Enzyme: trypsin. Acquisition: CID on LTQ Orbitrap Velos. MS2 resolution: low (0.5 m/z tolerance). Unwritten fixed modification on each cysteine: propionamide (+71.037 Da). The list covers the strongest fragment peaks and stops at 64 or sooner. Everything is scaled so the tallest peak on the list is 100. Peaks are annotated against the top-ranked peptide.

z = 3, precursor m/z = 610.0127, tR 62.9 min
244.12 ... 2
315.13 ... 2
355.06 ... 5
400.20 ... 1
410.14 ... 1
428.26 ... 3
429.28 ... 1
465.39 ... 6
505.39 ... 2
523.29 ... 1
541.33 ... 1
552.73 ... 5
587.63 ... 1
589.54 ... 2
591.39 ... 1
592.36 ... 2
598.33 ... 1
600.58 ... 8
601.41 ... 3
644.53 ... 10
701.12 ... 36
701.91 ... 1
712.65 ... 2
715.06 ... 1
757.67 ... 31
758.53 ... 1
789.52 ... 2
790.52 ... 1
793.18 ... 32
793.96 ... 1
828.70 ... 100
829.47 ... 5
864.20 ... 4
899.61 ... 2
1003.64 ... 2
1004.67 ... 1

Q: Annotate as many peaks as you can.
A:
* 465.39 = y8++
* 644.53 = y11++ +NML
* 701.12 = y12++ +L
* 757.67 = y13++ +I
* 505.39 = y13+++
* 793.18 = y14++ +A
* 828.70 = y15++ +A
* 552.73 = y15+++
* 864.20 = y16++ +A
* 244.12 = b3 +TAA
* 315.13 = b4 +A
* 428.26 = b5 +I
* 429.28 = b5 isotope

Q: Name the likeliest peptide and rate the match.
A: TAAAILNMLSEKPEVLK (99%)